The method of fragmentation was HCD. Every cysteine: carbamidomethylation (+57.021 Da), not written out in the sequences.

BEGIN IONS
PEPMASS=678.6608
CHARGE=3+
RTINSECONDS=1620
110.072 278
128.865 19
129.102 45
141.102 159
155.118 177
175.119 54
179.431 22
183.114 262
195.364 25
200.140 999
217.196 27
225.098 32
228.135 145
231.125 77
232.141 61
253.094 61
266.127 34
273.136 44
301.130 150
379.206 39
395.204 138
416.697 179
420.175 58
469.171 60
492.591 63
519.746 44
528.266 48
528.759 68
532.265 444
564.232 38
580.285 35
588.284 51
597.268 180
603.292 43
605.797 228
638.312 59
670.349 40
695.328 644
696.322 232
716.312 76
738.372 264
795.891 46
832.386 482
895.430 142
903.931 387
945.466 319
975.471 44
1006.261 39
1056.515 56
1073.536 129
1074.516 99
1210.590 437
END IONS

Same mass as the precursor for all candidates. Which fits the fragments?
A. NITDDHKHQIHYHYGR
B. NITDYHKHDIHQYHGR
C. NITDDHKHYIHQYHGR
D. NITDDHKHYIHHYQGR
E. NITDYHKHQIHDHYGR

Candidate A: NITDDHKHQIHYHYGR.

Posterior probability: 0.99
Annotated peaks:
175.119: y1
232.141: y2
395.204: y3
532.265: y4
695.328: y5
832.386: y6
416.697: y6²⁺
945.466: y7
1073.536: y8
1210.590: y9
605.797: y9²⁺
738.372: y11²⁺
795.891: y12²⁺
903.931: y14²⁺
228.135: b2
1056.515: y8-NH3
528.759: y8-NH3²⁺
200.140: a2
225.098: DH-CO internal
253.094: DH internal
266.127: HQ internal
273.136: HY-CO internal
301.130: HY internal
469.171: TDDH internal
110.072: imm(H)